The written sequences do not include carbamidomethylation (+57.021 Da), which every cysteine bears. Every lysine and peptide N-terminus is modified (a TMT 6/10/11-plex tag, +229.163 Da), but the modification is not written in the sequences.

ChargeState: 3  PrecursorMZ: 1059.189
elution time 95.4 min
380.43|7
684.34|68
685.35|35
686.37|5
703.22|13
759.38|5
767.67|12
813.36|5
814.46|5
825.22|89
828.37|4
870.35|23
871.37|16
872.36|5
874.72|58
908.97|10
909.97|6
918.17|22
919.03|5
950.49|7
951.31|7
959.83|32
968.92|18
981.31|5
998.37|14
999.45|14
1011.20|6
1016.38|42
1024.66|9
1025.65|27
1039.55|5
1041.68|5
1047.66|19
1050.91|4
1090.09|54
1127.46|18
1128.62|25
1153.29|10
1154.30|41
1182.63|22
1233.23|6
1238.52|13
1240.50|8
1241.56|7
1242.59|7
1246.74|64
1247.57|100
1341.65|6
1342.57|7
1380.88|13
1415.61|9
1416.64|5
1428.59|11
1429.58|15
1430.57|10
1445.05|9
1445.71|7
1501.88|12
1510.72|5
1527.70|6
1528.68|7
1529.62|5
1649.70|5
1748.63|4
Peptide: GKDEEEEEEDVSTLEQGEPGLELR
Confidence: 99%
Other contenders: none
Calculated mass: 3174.5458 Da
Bonds covered: 12 of 23
Residues the ladder does not order: G1-D3, P19-R24
Identified fragments: 1247.57 = a7, 825.22 = b10++, 684.34 = y6, 1246.74 = b18++, 874.72 = b11++, 1016.38 = b14-H2O++ or b14-NH3++, 685.35 = y6 isotope, 959.83 = b13-H2O++ or b13-NH3++, 1128.62 = b6-H2O, 870.35 = y8, 918.17 = b12++, 968.92 = b13++, 1127.46 = y10, 871.37 = y8 isotope, 998.37 = y9, 703.22 = b8++, 767.67 = b9++, 1428.59 = y13, 1153.29 = b16++, 908.97 = b12-H2O++, 1445.05 = y23++ or b22++, 1024.66 = b14++, 1240.50 = y11, 380.43 = b3++, 1241.56 = y11 isotope, 1341.65 = y12, 1527.70 = y14, 759.38 = b3, 813.36 = y7, 981.31 = y9-NH3, 1510.72 = y14-NH3

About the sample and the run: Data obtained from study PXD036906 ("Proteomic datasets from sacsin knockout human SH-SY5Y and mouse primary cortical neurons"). The sample was taken from Mus musculus. Digestion of the proteins employed trypsin. Fragmentation used: CID. Fragment m/z values are accurate only to about 0.5.